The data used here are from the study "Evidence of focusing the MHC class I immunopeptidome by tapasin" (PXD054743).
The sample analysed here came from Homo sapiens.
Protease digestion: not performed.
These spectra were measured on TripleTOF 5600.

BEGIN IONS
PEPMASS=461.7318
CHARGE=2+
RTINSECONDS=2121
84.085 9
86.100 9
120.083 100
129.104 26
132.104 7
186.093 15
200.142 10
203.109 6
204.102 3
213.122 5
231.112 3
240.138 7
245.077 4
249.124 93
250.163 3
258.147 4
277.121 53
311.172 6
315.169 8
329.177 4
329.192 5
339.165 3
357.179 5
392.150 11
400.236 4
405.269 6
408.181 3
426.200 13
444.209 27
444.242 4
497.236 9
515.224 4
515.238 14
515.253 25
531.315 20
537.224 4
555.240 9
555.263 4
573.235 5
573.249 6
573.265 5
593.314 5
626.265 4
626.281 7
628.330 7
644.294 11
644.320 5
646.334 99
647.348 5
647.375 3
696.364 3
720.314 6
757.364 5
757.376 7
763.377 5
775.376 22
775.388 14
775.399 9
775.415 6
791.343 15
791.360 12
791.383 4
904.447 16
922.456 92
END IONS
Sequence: FEDAKEAL
Est. probability: 0.99
Modified residues: none
Elemental formula: C41H63N9O15
Calculated monoisotopic mass: 921.4444 Da
Intensity explained: 63%
Cleavages seen: 5 of 7
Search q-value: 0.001
Source protein: Nucleolin (NCL, P19338)
Position in protein: 533-540
Order taken from the database: A4-E6
Matched peaks:
120.083  Imm-F
132.104  y1
200.142  internal AK
245.077  internal ED
249.124  a2
258.147  internal KE
277.121  b2
315.169  internal DAK
392.150  b3
444.209  internal EDAK
531.315  y5
573.265  b5-18
628.330  y6-18
646.334  y6
720.314  b6
757.376  y7-18
775.388  y7
791.360  b7
922.456  precursor